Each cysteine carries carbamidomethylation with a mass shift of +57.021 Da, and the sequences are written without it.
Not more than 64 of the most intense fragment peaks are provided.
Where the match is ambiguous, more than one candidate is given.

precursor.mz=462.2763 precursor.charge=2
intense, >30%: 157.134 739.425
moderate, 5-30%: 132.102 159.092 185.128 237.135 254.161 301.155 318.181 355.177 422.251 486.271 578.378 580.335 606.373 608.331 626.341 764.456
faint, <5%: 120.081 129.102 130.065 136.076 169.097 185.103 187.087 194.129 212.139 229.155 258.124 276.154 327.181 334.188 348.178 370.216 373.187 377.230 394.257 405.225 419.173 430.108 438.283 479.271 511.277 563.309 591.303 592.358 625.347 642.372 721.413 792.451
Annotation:
132.102: y1 +L
318.181: y2 +W
486.271: y4 +PA
642.372: y5 +R
739.425: y6 +P
370.216: y6++
185.128: b2 +AL
438.283: b4 +PR
606.373: b6 +PA
792.451: b7 +W
625.347: y5-NH3
157.134: a2
578.378: a6
764.456: a7
169.097: internal-PA
254.161: internal-PR
258.124: internal-AW
355.177: internal-PAW
422.251: internal-PRPA
511.277: internal-RPAW
608.331: internal-PRPAW
159.092: imm. W
Possible peptides:
1) ALPRPAWL 0.99
Modifications: none; Formula: C45H70N12O9; Bond coverage: 5 of 7; Order taken from the database: A1-L2, P5-A6

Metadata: The sample under study is from Caenorhabditis elegans. The sample: strain: syp-4::ha(ie29); gfp::cosa-1(meIs8); genotype: HA-tagged SYP-4, GFP-tagged COSA-1; material: meiotic nuclei from germline; time: young adult (48 hours after L1); medium: peptone-enriched nematode growth medium with E. coli OP50; treatment: bait: anti-HA antibody (SYP-4::HA); extract: anti-HA immunoprecipitation, in-gel digestion. Digest: chymotrypsin.